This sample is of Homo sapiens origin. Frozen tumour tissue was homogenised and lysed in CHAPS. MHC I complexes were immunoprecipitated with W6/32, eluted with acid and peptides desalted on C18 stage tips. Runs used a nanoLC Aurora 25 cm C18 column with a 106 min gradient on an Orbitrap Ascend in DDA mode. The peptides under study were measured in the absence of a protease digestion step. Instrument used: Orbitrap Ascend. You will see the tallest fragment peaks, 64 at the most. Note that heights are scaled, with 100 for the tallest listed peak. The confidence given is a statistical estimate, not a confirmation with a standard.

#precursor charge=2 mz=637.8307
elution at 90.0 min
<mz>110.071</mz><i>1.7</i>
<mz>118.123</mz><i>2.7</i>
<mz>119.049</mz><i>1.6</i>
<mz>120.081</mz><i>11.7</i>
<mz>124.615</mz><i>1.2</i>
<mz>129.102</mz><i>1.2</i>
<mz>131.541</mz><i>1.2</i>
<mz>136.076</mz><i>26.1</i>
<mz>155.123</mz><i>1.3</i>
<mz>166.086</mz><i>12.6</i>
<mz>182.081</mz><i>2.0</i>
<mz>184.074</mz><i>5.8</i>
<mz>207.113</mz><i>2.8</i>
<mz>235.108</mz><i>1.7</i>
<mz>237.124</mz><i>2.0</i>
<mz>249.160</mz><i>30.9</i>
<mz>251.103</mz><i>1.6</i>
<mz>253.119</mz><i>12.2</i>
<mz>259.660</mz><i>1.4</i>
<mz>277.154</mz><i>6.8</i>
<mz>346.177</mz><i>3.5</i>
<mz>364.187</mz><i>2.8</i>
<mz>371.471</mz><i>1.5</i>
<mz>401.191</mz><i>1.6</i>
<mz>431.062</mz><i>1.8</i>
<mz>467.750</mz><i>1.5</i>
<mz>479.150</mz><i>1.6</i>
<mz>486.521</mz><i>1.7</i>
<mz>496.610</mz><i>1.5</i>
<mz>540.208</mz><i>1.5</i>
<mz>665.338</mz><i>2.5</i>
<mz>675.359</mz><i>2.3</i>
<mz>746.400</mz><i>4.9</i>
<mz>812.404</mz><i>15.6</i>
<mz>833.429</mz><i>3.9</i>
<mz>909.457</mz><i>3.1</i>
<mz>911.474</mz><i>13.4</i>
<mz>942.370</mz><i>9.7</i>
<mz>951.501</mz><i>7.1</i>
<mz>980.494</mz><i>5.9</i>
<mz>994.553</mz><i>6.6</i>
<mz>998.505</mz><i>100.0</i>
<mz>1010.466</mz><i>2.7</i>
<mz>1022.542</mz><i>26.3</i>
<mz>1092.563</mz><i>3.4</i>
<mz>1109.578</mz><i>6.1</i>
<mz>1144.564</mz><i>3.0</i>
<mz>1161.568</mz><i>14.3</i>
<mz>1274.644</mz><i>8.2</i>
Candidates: {"IYSVFRNAASF": "high"}
Calculated mass: 1273.6455 Da | Precursor error: +1.0 ppm | Bonds covered: 8 of 10 | Protein match: Perilipin-2 (PLIN2, Q99541) | Organism: Homo sapiens | Observed mass: 1273.647 Da | Stretches of unproven order: R6-A8
Peaks accounted for:
<mz>110.071</mz><i>1.7</i> [unassigned]
<mz>118.123</mz><i>2.7</i> [unassigned]
<mz>119.049</mz><i>1.6</i> [unassigned]
<mz>120.081</mz><i>11.7</i> [immonium F]
<mz>124.615</mz><i>1.2</i> [unassigned]
<mz>129.102</mz><i>1.2</i> [unassigned]
<mz>131.541</mz><i>1.2</i> [unassigned]
<mz>136.076</mz><i>26.1</i> [immonium Y]
<mz>155.123</mz><i>1.3</i> [unassigned]
<mz>166.086</mz><i>12.6</i> [y_1]
<mz>182.081</mz><i>2.0</i> [unassigned]
<mz>184.074</mz><i>5.8</i> [unassigned]
<mz>207.113</mz><i>2.8</i> [unassigned]
<mz>235.108</mz><i>1.7</i> [y_2-H2O]
<mz>237.124</mz><i>2.0</i> [unassigned]
<mz>249.160</mz><i>30.9</i> [a_2]
<mz>251.103</mz><i>1.6</i> [internal YS]
<mz>253.119</mz><i>12.2</i> [y_2]
<mz>259.660</mz><i>1.4</i> [unassigned]
<mz>277.154</mz><i>6.8</i> [b_2]
<mz>346.177</mz><i>3.5</i> [b_3-H2O]
<mz>364.187</mz><i>2.8</i> [b_3]
<mz>371.471</mz><i>1.5</i> [unassigned]
<mz>401.191</mz><i>1.6</i> [unassigned]
<mz>431.062</mz><i>1.8</i> [unassigned]
<mz>467.750</mz><i>1.5</i> [unassigned]
<mz>479.150</mz><i>1.6</i> [unassigned]
<mz>486.521</mz><i>1.7</i> [unassigned]
<mz>496.610</mz><i>1.5</i> [unassigned]
<mz>540.208</mz><i>1.5</i> [unassigned]
<mz>665.338</mz><i>2.5</i> [y_6]
<mz>675.359</mz><i>2.3</i> [unassigned]
<mz>746.400</mz><i>4.9</i> [unassigned]
<mz>812.404</mz><i>15.6</i> [y_7]
<mz>833.429</mz><i>3.9</i> [unassigned]
<mz>909.457</mz><i>3.1</i> [unassigned]
<mz>911.474</mz><i>13.4</i> [y_8]
<mz>942.370</mz><i>9.7</i> [unassigned]
<mz>951.501</mz><i>7.1</i> [b_8]
<mz>980.494</mz><i>5.9</i> [y_9-H2O]
<mz>994.553</mz><i>6.6</i> [a_9]
<mz>998.505</mz><i>100.0</i> [y_9]
<mz>1010.466</mz><i>2.7</i> [unassigned]
<mz>1022.542</mz><i>26.3</i> [b_9]
<mz>1092.563</mz><i>3.4</i> [unassigned]
<mz>1109.578</mz><i>6.1</i> [b_10]
<mz>1144.564</mz><i>3.0</i> [unassigned]
<mz>1161.568</mz><i>14.3</i> [y_10]
<mz>1274.644</mz><i>8.2</i> [unassigned]